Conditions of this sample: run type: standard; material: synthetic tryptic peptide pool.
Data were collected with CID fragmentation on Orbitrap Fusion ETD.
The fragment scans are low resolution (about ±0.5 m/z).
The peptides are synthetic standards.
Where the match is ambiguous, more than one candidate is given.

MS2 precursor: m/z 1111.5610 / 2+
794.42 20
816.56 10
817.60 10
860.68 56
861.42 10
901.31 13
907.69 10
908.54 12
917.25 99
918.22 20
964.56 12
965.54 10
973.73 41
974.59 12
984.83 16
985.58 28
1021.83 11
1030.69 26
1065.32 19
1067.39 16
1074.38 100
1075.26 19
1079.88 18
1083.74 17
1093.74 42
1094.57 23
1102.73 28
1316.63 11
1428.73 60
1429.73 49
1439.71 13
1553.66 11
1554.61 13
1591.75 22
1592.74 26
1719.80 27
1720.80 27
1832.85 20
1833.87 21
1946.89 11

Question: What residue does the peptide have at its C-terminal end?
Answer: G, that is, glycine.

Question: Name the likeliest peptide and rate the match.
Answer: ILIWTEDGHSYIYQLLNSG (0.99)

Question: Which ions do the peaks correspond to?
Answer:
y7: 794.42
b14++: 860.68
b15++: 917.25
b16++: 973.73
b17++: 1030.69
b18++: 1074.38
p-H2O++: 1102.73
b12: 1428.73
b12 isotope: 1429.73
b13: 1591.75
b13 isotope: 1592.74
b14: 1719.80
b14 isotope: 1720.80
b15: 1832.85
b15 isotope: 1833.87